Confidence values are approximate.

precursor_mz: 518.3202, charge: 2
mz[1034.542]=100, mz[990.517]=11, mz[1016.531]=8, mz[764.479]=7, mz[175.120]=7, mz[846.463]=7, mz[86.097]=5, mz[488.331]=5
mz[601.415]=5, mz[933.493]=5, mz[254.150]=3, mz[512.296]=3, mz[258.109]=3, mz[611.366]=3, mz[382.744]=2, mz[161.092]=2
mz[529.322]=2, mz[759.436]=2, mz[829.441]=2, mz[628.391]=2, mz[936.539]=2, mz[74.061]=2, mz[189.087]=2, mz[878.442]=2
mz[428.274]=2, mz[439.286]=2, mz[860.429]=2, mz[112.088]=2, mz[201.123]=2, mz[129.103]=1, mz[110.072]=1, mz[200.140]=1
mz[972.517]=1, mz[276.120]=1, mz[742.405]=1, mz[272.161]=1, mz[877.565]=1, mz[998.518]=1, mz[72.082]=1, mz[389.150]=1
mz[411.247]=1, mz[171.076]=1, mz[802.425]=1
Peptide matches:
  GTIYIGKKR (confidence 0.99)
PTMs: none | Chemical formula: C47H82N14O12 | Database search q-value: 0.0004 | Measured neutral mass: 1034.626 Da
What each peak is: y6 at 764.479; y1 at 175.120; L/I immonium at 86.097; y4 at 488.331; y5 at 601.415; b3-18 at 254.150; y6(2+) at 382.744; T immonium at 74.061; y7(2+) at 439.286; R-17 immonium at 112.088; b3 at 272.161; y7 at 877.565

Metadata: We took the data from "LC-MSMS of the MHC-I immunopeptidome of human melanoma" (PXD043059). The biological source of the sample is Homo sapiens. Recorded for this sample: extract: MHC class I immunoprecipitated peptides. Data were acquired on peptides that had not been treated with a protease. Instrument of acquisition: orbitrap.